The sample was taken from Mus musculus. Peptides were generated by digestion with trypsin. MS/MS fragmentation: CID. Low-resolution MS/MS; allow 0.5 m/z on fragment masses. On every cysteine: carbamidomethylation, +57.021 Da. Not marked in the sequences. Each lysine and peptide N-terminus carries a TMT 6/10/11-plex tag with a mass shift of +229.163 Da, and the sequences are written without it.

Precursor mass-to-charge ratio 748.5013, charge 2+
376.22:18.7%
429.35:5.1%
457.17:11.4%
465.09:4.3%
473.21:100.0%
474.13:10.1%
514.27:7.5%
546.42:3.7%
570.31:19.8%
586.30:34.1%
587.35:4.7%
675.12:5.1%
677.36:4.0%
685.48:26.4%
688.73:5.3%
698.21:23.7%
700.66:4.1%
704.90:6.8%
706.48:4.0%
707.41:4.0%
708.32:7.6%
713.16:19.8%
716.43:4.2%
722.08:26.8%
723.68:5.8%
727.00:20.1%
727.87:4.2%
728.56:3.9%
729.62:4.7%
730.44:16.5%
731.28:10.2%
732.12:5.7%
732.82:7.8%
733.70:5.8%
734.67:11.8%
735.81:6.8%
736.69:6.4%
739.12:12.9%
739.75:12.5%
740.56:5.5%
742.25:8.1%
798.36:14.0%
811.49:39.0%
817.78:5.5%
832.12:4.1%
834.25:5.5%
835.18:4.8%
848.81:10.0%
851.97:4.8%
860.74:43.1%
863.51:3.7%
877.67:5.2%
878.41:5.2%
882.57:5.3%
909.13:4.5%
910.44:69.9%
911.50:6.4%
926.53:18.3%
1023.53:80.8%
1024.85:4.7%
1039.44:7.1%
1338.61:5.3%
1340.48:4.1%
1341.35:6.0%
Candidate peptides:
1) GGLLQLVLPK, very high
Modified residues: only the fixed ones | Chemical formula: C65[13C]8H128N14[15N]2O16 | Calculated mass: 1494.9903 Da | Precursor error: -1.5 ppm | Matched intensity: 56% | Backbone bonds with an ion: 7 of 9 | From protein: Ubiquitin carboxyl-terminal hydrolase 19 (Usp19, Q3UJD6) | Position in protein: 120-129 | Taxon: Mus musculus | Neutral mass: 1494.988 Da | Residues whose order the peaks leave open: G1-L3
Marked peaks:
376.22: y1+
457.17: b3+
473.21: y2+
474.13: y2+ iso1
570.31: b4+
586.30: y3+
587.35: y3+ iso1
685.48: y4+
698.21: b5+
798.36: y5+
811.49: b6+
882.57: a7+
910.44: b7+
911.50: b7+ iso1
926.53: y6+
1023.53: b8+